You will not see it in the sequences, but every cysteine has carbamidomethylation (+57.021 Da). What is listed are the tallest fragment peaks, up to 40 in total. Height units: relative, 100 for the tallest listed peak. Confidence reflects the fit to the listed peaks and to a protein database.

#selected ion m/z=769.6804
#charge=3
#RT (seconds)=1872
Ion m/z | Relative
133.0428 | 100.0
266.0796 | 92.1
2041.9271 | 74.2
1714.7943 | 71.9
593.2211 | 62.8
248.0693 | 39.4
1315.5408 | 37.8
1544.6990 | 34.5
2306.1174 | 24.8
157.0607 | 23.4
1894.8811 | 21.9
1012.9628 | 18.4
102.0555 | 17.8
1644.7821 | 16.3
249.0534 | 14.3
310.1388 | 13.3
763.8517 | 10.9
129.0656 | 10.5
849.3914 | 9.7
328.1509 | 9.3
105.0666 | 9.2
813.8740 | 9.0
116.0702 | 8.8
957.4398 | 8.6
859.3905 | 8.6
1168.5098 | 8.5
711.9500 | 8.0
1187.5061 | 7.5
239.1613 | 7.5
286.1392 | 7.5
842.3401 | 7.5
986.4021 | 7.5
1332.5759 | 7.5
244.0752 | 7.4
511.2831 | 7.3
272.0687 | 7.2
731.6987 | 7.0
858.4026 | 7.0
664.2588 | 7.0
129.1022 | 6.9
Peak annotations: imm. C(cam) = 133.0428, y2 = 266.0796, b19 = 2041.9271, b16 = 1714.7943, y5 = 593.2211, b2 = 248.0693, b12 = 1315.5408, b14 = 1544.6990, b18-18 = 1894.8811, b19-17^2 = 1012.9628, imm. E = 102.0555, internal PTE-18 = 310.1388, b14-18^2 = 763.8517, b16-17^2 = 849.3914, internal PTE = 328.1509, b15-17^2 = 813.8740, y18-18^2 = 957.4398, b11-18 = 1168.5098, b7 = 842.3401, b9 = 986.4021, y6 = 664.2588
Best hit: SCQVTHEGSTVEKTVAPTECS (prob. 0.90)
Modifications: only the fixed ones | Precursor error: +1.7 ppm | Share of listed intensity explained: 77% | Residues whose order the peaks leave open: S1-C2, Q3-E7, G8-S9, T10-E12, K13-T14, P17-E19, C20-S21

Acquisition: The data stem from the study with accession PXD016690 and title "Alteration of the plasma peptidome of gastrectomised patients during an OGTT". The analysed material came from Homo sapiens. Sample details: material: blood plasma; extract: acetonitrile precipitation and HLB solid-phase extraction (peptides). Protease treatment was omitted before the peptides were measured. Note that the instrument was Q Exactive.